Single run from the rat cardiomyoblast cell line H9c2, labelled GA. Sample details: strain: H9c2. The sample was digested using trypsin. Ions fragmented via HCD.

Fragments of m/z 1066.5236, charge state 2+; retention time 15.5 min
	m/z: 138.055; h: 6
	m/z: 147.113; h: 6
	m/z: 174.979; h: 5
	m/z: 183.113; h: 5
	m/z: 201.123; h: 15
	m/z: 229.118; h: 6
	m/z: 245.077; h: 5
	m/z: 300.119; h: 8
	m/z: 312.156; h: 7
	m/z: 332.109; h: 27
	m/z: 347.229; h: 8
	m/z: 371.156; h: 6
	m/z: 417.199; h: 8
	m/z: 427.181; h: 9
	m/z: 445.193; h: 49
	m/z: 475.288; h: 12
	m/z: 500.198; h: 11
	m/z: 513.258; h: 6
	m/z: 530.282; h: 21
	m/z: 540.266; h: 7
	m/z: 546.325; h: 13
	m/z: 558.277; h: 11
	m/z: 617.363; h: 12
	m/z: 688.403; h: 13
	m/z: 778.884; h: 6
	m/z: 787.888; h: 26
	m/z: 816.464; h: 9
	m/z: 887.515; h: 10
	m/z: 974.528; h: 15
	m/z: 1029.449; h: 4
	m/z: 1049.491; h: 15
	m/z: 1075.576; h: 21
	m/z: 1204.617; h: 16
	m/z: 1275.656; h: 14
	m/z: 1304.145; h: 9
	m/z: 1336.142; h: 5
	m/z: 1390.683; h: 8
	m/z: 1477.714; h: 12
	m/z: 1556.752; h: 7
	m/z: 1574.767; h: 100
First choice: LSEDLPSDAETSAQAAAGASLK (prob. 99%)
PTMs: none; Elemental formula: C88H146N24O37; Error: +2.1 ppm; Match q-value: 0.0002; Measured neutral mass: 2131.033 Da; Residues the ladder does not order: L1-S2, E3-D4, S12-A13, G18-A19, S20-L21
Explained peaks:
147.113 → y1
347.229 → y3
475.288 → y5
546.325 → y6
617.363 → y7
688.403 → y8
816.464 → y9
974.528 → y11
1075.576 → y12
1204.617 → y13
1275.656 → y14
1390.683 → y15
1477.714 → y16
1574.767 → y17
787.888 → y17^2+
201.123 → b2
445.193 → b4
558.277 → b5
1556.752 → y17-H2O
778.884 → y17-H2O^2+
183.113 → b2-H2O
312.156 → b3-H2O
427.181 → b4-H2O
540.266 → b5-H2O
417.199 → a4
530.282 → a5
229.118 → internal DL
245.077 → internal ED
300.119 → internal PSD
332.109 → internal SED
371.156 → internal PSDA
500.198 → internal PSDAE